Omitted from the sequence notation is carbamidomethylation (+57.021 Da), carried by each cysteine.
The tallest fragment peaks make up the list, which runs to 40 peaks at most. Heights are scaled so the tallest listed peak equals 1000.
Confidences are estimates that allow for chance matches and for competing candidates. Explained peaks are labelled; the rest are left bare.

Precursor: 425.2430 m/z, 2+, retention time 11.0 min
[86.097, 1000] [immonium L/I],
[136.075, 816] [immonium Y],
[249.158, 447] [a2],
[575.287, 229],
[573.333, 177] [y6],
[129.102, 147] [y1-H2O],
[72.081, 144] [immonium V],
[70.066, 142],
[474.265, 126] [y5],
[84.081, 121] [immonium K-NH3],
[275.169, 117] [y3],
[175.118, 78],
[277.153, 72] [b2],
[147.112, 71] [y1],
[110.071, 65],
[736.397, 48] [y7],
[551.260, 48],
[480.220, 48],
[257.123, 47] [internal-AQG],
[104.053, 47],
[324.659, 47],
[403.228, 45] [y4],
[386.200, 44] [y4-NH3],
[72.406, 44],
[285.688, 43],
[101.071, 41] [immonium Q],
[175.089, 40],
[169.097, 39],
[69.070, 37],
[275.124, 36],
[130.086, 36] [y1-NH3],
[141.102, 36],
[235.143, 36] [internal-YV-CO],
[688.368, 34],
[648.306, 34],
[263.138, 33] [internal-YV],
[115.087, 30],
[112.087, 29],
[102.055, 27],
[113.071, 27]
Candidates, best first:
1. IYVAQGAK [99%]
Mods: none | Calculated mass: 848.4756 Da | Mass error: -4.9 ppm | Cleavages seen: 6 of 7 | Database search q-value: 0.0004 | Neutral mass: 848.471 Da | Stretches of unproven order: G6-A7

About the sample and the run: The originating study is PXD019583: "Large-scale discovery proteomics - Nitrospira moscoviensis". organism=Nitrospira moscoviensis. Sample details: run type: fraction series; strain: M-1; genome: NZ_CP011801.1; material: cells; medium: NOB mineral salts medium with nitrite; setting: membrane bioreactor, steady state; extract: soluble protein fraction, high pH reversed-phase fractionated; fraction: high pH fraction 3. The proteins were cleaved with trypsin. Note that the instrument was Q Exactive.